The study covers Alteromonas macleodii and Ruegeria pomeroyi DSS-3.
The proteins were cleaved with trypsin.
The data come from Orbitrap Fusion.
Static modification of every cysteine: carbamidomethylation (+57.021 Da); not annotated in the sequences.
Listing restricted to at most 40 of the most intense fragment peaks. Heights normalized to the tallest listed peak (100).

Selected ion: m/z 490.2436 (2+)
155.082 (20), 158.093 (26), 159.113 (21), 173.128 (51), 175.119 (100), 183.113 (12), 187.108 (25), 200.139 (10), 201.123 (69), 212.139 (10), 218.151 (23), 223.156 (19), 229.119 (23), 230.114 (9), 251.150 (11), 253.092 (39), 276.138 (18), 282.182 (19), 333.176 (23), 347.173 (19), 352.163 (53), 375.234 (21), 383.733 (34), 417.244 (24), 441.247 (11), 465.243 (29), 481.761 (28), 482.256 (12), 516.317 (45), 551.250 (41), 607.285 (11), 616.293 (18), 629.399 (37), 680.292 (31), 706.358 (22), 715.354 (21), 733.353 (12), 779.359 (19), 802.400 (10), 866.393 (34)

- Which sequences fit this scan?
  ISVEAM(ox)KAD (0.99)

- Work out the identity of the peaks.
  173.128: a2; 183.113: b2-H2O; 201.123: b2; 282.182: b3-H2O; 333.176: y3; 347.173: int. AM(ox)K; 482.256: b5-H2O; 551.250: y5; 616.293: y6-CH4SO; 680.292: y6; 779.359: y7; 866.393: y8